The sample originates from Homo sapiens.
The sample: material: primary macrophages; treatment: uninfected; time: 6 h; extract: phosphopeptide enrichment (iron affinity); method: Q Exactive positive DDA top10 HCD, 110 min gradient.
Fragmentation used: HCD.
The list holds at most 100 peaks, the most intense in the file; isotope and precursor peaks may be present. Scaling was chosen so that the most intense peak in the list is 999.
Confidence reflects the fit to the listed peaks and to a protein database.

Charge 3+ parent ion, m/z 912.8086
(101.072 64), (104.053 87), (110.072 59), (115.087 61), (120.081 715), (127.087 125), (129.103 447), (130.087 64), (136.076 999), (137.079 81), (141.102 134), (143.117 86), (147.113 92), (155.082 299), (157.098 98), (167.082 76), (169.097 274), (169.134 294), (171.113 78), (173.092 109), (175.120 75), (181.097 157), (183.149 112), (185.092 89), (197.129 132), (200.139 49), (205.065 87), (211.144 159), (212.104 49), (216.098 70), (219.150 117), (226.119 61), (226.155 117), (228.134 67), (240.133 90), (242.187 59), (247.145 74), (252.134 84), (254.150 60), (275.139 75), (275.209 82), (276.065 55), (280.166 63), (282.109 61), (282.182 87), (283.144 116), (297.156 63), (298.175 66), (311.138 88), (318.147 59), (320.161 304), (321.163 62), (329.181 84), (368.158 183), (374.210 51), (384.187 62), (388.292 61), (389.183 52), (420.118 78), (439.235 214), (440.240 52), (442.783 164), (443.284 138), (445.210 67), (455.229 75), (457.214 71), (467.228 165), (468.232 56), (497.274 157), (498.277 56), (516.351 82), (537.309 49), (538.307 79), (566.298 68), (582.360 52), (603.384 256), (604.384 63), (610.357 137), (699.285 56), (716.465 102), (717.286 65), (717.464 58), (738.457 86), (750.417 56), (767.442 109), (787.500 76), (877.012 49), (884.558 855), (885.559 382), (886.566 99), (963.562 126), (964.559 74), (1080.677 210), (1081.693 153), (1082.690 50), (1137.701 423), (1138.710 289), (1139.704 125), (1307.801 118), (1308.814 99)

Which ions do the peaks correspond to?
104.053: immonium M; 120.081: immonium F; 127.087: int. GP-CO; 129.103: a2; 130.087: y1-NH3; 136.076: immonium Y; 137.079: immonium Y iso1; 141.102: int. PA-CO; 143.117: int. GI-CO; 147.113: y1; 155.082: int. GP; 157.098: b2; 167.082: int. PS-H2O; 169.097: int. PA; 169.134: int. PV-CO; 171.113: int. GI; 185.092: int. PS; 197.129: int. PV; 205.065: int. M(ox)G; 216.098: int. SGA; 219.150: int. FV-CO; 228.134: int. GIG; 242.187: int. LK; 247.145: int. FV; 254.150: int. GPV; 275.209: y2; 276.065: int. C(cam)D; 280.166: int. PSI-H2O; 282.182: int. PAI; 283.144: int. YF-CO; 298.175: int. PSI; 311.138: int. YF; 318.147: int. IM(ox)G; 320.161: b3; 321.163: b3 iso1; 329.181: int. AISG; 388.292: y3; 420.118: int. SGC(cam)D; 439.235: a4; 440.240: a4 iso1; 442.783: y9++; 443.284: y9++ iso1; 445.210: int. PSIM(ox); 467.228: b4; 468.232: b4 iso1; 497.274: int. PAISGA; 498.277: int. PAISGA iso1; 516.351: y5; 538.307: a5; 566.298: b5; 603.384: y6; 604.384: y6 iso1; 716.465: y7; 717.464: y7 iso1; 787.500: y8; 884.558: y9; 885.559: y9 iso1; 886.566: y9 iso2; 1080.677: y11; 1137.701: y12; 1138.710: y12 iso1; 1139.704: y12 iso2; 1307.801: y14; 1308.814: y14 iso1

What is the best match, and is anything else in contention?
VGYFVSGC(cam)DPSIM(ox)GIGPVPAISGALKK
Match confidence: 99%

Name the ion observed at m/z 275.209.
The signal at m/z 275.209 is annotated y2: the last 2 residues (KK), charge 1+.

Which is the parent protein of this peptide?
3-ketoacyl-CoA thiolase, mitochondrial (ACAA2, P42765), residues 280 to 306.

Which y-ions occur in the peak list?
y1, y2, y3, y5, y6, y7, y8, y9, y11, y12 and y14.

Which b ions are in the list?
b2, b3, b4 and b5.